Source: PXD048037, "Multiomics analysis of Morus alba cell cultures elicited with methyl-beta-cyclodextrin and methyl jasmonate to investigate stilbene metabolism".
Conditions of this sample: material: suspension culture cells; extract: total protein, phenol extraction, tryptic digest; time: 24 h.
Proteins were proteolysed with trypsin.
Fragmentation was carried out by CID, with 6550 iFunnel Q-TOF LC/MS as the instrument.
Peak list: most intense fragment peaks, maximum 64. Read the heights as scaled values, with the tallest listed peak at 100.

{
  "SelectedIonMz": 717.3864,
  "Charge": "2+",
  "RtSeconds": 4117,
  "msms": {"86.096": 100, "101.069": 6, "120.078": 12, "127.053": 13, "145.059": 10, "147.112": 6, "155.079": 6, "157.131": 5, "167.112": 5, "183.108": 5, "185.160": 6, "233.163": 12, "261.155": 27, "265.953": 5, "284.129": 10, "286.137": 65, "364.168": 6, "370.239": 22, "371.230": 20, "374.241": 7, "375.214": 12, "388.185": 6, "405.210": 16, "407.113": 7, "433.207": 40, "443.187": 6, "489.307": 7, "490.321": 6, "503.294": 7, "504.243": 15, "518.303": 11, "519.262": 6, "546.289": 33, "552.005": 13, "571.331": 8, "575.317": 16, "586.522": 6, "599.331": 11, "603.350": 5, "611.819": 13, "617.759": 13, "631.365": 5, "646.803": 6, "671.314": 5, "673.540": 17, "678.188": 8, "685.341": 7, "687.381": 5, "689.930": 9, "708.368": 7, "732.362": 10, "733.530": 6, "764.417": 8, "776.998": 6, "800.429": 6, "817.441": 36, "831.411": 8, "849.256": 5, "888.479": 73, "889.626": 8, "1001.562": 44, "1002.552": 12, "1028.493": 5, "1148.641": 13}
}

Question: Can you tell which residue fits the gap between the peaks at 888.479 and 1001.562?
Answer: That is a gap of 113.083, so it matches leucine or isoleucine (L/I) (residue mass 113.084).

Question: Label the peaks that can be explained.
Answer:
imm. L/I	86.096
y(8)	888.479
b(3)	286.137
y(9)	1001.562
b(4)	433.207
y(7)	817.441
b(5)	546.289
y(3)-NH3	371.230
a(4)	405.210
y(10)	1148.641
imm. F	120.078
b(7)	732.362
a(2)	145.059
b(8)	831.411
internal LFL	374.241
y(4)	489.307
parent-H2O 2+	708.368
y(1)	147.112
imm. Q	101.069
y(7)-NH3	800.429
y(5)	603.350
y(11) 2+	631.365
b(10)-H2O	1028.493

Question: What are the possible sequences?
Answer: GDLFLADVNTQLK
Assignment confidence: near certain, 99%

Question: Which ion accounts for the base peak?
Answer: m/z 86.096 is identified as imm. L/I, representing the immonium ion of leucine or isoleucine.